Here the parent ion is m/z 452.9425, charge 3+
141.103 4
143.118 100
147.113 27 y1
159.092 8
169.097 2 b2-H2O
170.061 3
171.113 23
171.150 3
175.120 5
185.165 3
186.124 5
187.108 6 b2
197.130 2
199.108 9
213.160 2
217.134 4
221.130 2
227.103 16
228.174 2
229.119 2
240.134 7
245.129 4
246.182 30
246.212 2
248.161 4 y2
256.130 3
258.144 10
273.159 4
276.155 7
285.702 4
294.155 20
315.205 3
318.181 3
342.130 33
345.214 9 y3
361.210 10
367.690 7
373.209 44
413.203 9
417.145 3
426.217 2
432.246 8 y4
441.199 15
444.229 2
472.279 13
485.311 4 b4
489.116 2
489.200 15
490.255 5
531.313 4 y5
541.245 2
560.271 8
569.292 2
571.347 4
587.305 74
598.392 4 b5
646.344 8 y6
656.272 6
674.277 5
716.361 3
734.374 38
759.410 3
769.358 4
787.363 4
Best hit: VSK(cam)LLLDVSPTK
Probability correct: 30%
Neutral mass: 1355.806 Da

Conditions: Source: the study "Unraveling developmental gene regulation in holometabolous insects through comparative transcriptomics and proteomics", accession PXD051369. Sample: Bombyx mori. The digest was prepared with trypsin. Instrument: Orbitrap Exploris 480, HCD.